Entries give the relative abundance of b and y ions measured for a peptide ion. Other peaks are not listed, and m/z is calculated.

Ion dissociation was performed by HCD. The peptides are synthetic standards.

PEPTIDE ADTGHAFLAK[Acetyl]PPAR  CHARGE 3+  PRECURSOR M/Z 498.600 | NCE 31
175.119|0.05 (y1)
187.071|0.02 (b2)
220.634|0.20 (y4++)
305.687|0.03 (y5++)
343.209|0.16 (y3)
440.262|1.00 (y4)
482.199|0.06 (b5)
553.237|0.11 (b6)
575.330|0.01 (y10++)
610.367|0.11 (y5)
681.404|0.10 (y6)
700.305|0.15 (b7)
711.878|0.01 (y13++)
794.488|0.02 (y7)
813.389|0.16 (b8)
884.426|0.18 (b9)
941.557|0.03 (y8)
1012.594|0.02 (y9)
1054.532|0.03 (b10)

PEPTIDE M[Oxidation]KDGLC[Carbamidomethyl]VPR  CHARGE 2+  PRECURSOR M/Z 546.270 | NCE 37
175.119|0.09 (y1)
272.172|0.32 (y2)
276.138|0.11 (b2)
371.240|0.10 (y3)
391.165|0.06 (b3)
472.753|0.11 (y8++)
531.271|0.34 (y4)
644.355|0.10 (y5)
701.376|0.84 (y6)
816.403|1.00 (y7)
820.369|0.01 (b7)
944.498|0.10 (y8)

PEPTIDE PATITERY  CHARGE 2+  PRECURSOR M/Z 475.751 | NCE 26
169.097|0.40 (b2)
182.081|0.03 (y1)
270.145|0.18 (b3)
338.182|0.03 (y2)
383.229|0.03 (b4)
385.214|0.06 (b7++)
568.273|0.38 (y4)
681.357|0.27 (y5)
769.420|0.02 (b7)
782.404|1.00 (y6)
853.441|0.49 (y7)

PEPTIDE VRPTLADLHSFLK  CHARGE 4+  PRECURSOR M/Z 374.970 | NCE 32
147.113|0.49 (y1)
227.642|0.02 (b4++)
256.177|0.47 (b2)
260.197|0.19 (y2)
284.184|0.01 (b5++)
316.182|0.34 (y5++)
353.230|0.02 (b3)
372.724|0.27 (y6++)
407.265|0.10 (y3)
430.237|0.23 (y7++)
454.277|1.00 (b4)
465.756|0.30 (y8++)
466.602|0.03 (y12+++)
494.297|0.45 (y4)
522.298|0.03 (y9++)
567.361|0.18 (b5)
631.356|0.38 (y5)
744.440|0.11 (y6)
753.425|0.02 (b7)
859.467|0.10 (y7)
866.509|0.01 (b8)
930.504|0.08 (y8)

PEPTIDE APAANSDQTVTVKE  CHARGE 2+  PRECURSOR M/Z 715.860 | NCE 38
148.060|0.04 (y1)
169.097|1.00 (b2)
240.134|0.82 (b3)
276.155|0.92 (y2)
311.171|0.21 (b4)
375.224|0.14 (y3)
425.214|0.09 (b5)
476.271|0.25 (y4)
512.246|0.03 (b6)
575.340|0.08 (y5)
627.273|0.16 (b7)
676.388|0.07 (y6)
680.341|0.08 (y13++)
755.332|0.08 (b8)
804.446|0.04 (y7)
856.380|0.07 (b9)
919.473|0.06 (y8)
955.448|0.03 (b10)
1006.505|0.08 (y9)
1056.496|0.01 (b11)
1120.548|0.10 (y10)
1191.585|0.12 (y11)
1262.622|0.11 (y12)

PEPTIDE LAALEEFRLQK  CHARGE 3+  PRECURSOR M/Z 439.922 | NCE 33
147.113|0.19 (y1)
185.128|0.84 (b2)
256.166|0.19 (b3)
275.171|0.04 (y2)
346.216|0.03 (y5++)
388.255|0.04 (y3)
410.737|0.06 (y6++)
475.259|0.28 (y7++)
531.801|0.48 (y8++)
544.357|0.12 (y4)
567.319|0.40 (y9++)
602.838|0.28 (y10++)
691.425|0.41 (y5)
820.468|0.66 (y6)
930.504|0.03 (b8)
949.510|1.00 (y7)
1062.594|0.19 (y8)
1133.631|0.02 (y9)

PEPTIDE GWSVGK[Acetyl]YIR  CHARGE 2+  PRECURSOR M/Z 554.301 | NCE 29
175.119|0.08 (y1)
244.108|0.46 (b2)
288.203|0.04 (y2)
331.140|0.11 (b3)
339.700|0.03 (y5++)
389.235|0.03 (y6++)
432.751|0.02 (y7++)
451.266|0.09 (y3)
621.372|0.07 (y4)
678.393|0.79 (y5)
777.462|0.31 (y6)
864.494|1.00 (y7)